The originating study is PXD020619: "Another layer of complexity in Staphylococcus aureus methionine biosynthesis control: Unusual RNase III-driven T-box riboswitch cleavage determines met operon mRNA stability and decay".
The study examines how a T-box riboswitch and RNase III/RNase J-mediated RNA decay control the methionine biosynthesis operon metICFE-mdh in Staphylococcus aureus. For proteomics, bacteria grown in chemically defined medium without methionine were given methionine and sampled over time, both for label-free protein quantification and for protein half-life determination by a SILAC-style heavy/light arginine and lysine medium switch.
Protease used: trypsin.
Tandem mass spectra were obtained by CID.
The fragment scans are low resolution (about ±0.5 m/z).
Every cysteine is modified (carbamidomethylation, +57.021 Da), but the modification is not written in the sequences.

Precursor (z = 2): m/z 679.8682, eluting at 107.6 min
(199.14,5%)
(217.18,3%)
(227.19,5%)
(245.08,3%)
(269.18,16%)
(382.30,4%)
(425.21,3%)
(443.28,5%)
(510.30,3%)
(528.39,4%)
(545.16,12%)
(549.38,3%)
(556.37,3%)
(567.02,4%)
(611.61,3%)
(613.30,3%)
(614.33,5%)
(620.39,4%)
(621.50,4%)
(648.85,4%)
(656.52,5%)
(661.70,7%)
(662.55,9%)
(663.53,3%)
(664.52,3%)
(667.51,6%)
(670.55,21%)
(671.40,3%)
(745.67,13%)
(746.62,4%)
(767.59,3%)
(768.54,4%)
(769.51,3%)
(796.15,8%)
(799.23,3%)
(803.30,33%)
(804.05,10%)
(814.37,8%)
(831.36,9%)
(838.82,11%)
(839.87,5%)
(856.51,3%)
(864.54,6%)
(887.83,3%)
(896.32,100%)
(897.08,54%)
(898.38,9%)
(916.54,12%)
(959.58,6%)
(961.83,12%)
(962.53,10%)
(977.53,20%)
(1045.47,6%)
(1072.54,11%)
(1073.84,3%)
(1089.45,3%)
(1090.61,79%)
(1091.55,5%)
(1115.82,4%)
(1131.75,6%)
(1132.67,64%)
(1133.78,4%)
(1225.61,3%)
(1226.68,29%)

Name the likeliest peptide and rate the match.
1. LISELEEYIK[Label:13C(6)15N(2)]N 99%

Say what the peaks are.
269.18: y2 +K[Label:13C(6)15N(2)]N
382.30: y3 +I
545.16: y4 +Y
803.30: y6 +EE
916.54: y7 +L
1045.47: y8 +E
1132.67: y9 +S
567.02: y9^2
227.19: b2 +LI
443.28: b4 +SE
556.37: b5 +L
814.37: b7 +EE
977.53: b8 +Y
1090.61: b9 +I
1226.68: b10 +K[Label:13C(6)15N(2)]
898.38: y7-H2O
425.21: b4-H2O
667.51: b6-H2O
959.58: b8-H2O
1072.54: b9-H2O
199.14: a2
670.55: parent-H2O^2
1091.55: b9+i
1133.78: y9+i

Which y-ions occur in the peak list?
y2, y3, y4, y6, y7, y8 and y9.

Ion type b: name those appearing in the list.
b2, b4, b5, b7, b8, b9 and b10.

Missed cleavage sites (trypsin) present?
Zero missed sites.

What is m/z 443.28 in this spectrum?
The peak at m/z 443.28 is assigned to b4, which represents the first 4 residues (LISE), charge 1+.